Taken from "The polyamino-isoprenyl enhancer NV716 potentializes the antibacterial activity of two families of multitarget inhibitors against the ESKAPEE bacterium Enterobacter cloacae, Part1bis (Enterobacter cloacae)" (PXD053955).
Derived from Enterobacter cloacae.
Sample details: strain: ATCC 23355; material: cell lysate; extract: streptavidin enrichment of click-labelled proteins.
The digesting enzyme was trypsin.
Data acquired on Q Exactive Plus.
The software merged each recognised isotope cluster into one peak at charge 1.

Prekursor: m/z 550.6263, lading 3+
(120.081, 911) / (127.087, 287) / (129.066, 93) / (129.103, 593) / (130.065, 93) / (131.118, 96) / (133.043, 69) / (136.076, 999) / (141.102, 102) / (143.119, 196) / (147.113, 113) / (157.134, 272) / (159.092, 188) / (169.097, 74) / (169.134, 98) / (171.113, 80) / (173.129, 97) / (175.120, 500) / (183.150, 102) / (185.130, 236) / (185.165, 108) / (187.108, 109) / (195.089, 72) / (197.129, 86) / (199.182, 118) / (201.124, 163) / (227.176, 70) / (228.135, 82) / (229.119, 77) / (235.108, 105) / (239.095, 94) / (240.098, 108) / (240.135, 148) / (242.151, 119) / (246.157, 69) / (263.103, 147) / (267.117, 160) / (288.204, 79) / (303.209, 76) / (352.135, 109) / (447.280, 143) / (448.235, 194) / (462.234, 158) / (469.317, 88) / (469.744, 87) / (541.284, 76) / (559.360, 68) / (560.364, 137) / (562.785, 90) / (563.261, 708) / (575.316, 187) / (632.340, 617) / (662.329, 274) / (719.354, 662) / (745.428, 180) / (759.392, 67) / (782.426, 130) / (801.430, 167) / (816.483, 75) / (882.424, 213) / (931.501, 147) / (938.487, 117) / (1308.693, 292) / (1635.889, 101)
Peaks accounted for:
133.043,immonium C(cam)
136.076,immonium Y
157.134,a2
175.120,y1
185.130,b2
288.204,y2
448.235,y3
469.317,b4
563.261,y4
662.329,y5
719.354,y6
882.424,y7
First choice: IALK(carb)VAEYGVDC(cam)LR
Estimated confidence: 0.85
Alternatives: none
Mods: carbamylation on K4 and carbamidomethylation on C12; Chemical formula: C72H120N20O22S; Theoretical neutral mass: 1648.8607 Da; Cleavages seen: 9 of 13; Protein's organism: Enterobacter cloacae; Neutral mass: 1648.857 Da